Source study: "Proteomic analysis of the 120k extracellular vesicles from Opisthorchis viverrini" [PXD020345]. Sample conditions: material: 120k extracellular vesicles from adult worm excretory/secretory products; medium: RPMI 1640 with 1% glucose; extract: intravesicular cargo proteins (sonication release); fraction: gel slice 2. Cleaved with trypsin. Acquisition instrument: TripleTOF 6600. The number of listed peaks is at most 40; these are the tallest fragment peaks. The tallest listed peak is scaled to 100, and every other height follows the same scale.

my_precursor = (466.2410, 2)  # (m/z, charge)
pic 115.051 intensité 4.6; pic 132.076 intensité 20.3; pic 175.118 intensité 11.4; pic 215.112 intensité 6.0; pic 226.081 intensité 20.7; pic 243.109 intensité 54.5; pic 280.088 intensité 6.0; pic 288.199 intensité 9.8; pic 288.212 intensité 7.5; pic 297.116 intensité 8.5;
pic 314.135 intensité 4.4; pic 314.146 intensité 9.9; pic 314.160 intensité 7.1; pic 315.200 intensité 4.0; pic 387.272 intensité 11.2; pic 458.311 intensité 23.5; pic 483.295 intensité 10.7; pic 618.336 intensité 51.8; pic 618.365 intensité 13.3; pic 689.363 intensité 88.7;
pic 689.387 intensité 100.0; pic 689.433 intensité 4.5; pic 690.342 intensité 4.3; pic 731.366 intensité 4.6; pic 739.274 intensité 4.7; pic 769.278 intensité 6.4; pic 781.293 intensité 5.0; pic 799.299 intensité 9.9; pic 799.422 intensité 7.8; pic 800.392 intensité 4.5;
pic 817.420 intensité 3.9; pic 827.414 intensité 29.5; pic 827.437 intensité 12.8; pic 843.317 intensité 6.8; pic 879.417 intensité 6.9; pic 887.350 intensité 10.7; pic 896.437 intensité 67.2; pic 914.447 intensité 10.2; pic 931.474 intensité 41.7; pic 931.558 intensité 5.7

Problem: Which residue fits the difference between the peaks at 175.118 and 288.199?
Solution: The spacing of 113.081 matches leucine or isoleucine (L/I), whose residue mass is 113.084.

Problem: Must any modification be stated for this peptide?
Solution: Yes, the peptide has carbamidomethylation on C4.

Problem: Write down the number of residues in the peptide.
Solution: Number of residues: 8.

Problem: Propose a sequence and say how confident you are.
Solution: NQAC(cam)AVLR
How sure: 99%

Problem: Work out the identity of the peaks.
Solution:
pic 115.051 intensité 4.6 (?); pic 132.076 intensité 20.3 (?); pic 175.118 intensité 11.4 (y1); pic 215.112 intensité 6.0 (a2); pic 226.081 intensité 20.7 (b2-NH3); pic 243.109 intensité 54.5 (b2); pic 280.088 intensité 6.0 (?); pic 288.199 intensité 9.8 (y2); pic 288.212 intensité 7.5 (?); pic 297.116 intensité 8.5 (b3-NH3);
pic 314.135 intensité 4.4 (?); pic 314.146 intensité 9.9 (b3); pic 314.160 intensité 7.1 (?); pic 315.200 intensité 4.0 (?); pic 387.272 intensité 11.2 (y3); pic 458.311 intensité 23.5 (y4); pic 483.295 intensité 10.7 (?); pic 618.336 intensité 51.8 (y5); pic 618.365 intensité 13.3 (?); pic 689.363 intensité 88.7 (?);
pic 689.387 intensité 100.0 (y6); pic 689.433 intensité 4.5 (?); pic 690.342 intensité 4.3 (?); pic 731.366 intensité 4.6 (?); pic 739.274 intensité 4.7 (?); pic 769.278 intensité 6.4 (?); pic 781.293 intensité 5.0 (?); pic 799.299 intensité 9.9 (?); pic 799.422 intensité 7.8 (?); pic 800.392 intensité 4.5 (y7-NH3);
pic 817.420 intensité 3.9 (y7); pic 827.414 intensité 29.5 (?); pic 827.437 intensité 12.8 (?); pic 843.317 intensité 6.8 (?); pic 879.417 intensité 6.9 (?); pic 887.350 intensité 10.7 (?); pic 896.437 intensité 67.2 (?); pic 914.447 intensité 10.2 (?); pic 931.474 intensité 41.7 (precursor); pic 931.558 intensité 5.7 (?)